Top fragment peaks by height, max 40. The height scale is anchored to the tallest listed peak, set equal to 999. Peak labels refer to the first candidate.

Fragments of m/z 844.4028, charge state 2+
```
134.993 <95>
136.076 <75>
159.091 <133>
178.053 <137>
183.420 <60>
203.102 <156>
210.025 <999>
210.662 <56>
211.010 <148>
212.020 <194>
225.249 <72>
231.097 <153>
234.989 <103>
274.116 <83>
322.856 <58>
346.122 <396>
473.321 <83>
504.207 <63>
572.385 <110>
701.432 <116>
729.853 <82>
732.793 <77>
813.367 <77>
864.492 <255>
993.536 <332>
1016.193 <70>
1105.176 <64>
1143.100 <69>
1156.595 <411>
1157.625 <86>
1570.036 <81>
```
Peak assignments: y9 (1156.595) | b3 (346.122) | y8 (993.536) | y7 (864.492) | a2 (203.102) | b2 (231.097) | imm(W) (159.091) | y6 (701.432) | y5 (572.385) | y4 (473.321) | imm(Y) (136.076)
Suggested sequence: TEDWYEYEVAKVR (99%)
PTMs: none | Calculated monoisotopic mass: 1686.7890 Da | Precursor error: +1.2 ppm | Share of listed intensity explained: 45% | Bond coverage: 8 of 12 | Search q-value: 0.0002 | Residues the ladder does not order: T1-E2, A10-R13

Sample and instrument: The study covers Leishmania tarentolae and Trypanosoma cruzi cruzi. Proteolysis was carried out with trypsin. Instrument = Q Exactive.